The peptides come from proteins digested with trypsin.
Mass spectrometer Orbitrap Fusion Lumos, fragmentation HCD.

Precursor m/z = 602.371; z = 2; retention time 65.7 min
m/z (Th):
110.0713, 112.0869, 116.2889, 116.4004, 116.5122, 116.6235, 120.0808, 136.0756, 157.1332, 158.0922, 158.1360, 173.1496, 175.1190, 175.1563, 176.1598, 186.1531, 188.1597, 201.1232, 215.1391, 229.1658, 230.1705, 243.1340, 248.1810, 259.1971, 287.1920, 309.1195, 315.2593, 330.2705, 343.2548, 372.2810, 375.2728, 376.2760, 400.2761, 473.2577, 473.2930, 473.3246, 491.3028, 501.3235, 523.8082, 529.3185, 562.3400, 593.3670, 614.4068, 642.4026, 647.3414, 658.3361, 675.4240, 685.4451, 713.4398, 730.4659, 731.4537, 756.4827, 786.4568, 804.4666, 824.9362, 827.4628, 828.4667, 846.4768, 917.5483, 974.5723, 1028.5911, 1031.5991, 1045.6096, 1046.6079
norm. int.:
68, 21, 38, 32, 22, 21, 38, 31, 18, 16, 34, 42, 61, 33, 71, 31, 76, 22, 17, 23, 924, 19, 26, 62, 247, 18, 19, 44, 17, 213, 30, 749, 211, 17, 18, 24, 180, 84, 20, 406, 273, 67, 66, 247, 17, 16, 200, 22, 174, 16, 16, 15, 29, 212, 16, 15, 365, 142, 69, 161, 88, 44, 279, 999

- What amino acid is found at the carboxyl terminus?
  Lysine, K.

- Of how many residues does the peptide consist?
  7 residues in total.

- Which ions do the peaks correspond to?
  376.2760  y1
491.3028  y2
562.3400  y3
675.4240  y4
804.4666  y5
917.5483  y6
287.1920  b1
400.2761  b2
529.3185  b3
642.4026  b4
713.4398  b5
828.4667  b6
473.2930  y2-H2O
786.4568  y5-H2O
259.1971  a1
372.2810  a2
501.3235  a3
614.4068  a4
685.4451  a5
593.3670  p-H2O++
215.1391  IE-CO internal
243.1340  IE internal
230.1705  whole tag

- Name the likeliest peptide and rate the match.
  [+229.1629]-GIELADK[+229.1629] 0.99

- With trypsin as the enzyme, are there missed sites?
  None were missed.